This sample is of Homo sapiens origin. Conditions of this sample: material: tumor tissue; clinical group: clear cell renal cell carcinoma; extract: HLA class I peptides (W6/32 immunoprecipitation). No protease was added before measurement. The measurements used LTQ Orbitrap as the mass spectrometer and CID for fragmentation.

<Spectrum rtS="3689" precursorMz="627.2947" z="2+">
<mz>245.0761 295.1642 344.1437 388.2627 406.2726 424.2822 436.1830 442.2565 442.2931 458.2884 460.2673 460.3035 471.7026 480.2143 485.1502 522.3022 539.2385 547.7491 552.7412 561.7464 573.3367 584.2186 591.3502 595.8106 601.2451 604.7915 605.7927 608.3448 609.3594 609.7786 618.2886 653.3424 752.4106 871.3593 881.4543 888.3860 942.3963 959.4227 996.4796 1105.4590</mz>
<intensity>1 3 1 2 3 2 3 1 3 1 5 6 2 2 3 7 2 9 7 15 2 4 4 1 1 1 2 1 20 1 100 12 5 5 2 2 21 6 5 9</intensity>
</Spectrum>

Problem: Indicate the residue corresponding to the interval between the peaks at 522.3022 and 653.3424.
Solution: The residue matching the gap of 131.0402 is methionine (M), residue mass 131.0405.

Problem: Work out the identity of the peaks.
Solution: 295.1642: y2 | 522.3022: y4 | 653.3424: y5 | 752.4106: y6 | 881.4543: y7 | 996.4796: y8 | 601.2451: b5 | 888.3860: b7 | 959.4227: b8 | 480.2143: b8^2+ | 561.7464: b9^2+ | 485.1502: b4-17 | 584.2186: b5-17 | 871.3593: b7-17 | 436.1830: b7-17^2+ | 942.3963: b8-17 | 471.7026: b8-17^2+ | 1105.4590: b9-17 | 552.7412: b9-18^2+ | 618.2886: p-18^2+ | 245.0761: int(ED) | 344.1437: int(DEV)

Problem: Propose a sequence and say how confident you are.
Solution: QEDEVMRAYL (0.99)

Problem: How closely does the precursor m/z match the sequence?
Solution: Since the calculated m/z is 627.2952, the error works out to -0.7 ppm.

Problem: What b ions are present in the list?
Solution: b5, b7, b8 and b9.

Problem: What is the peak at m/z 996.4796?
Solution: Peak m/z 996.4796 -> y8: the last 8 residues (DEVMRAYL), charge 1+.

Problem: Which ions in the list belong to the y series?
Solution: y2, y4, y5, y6, y7 and y8.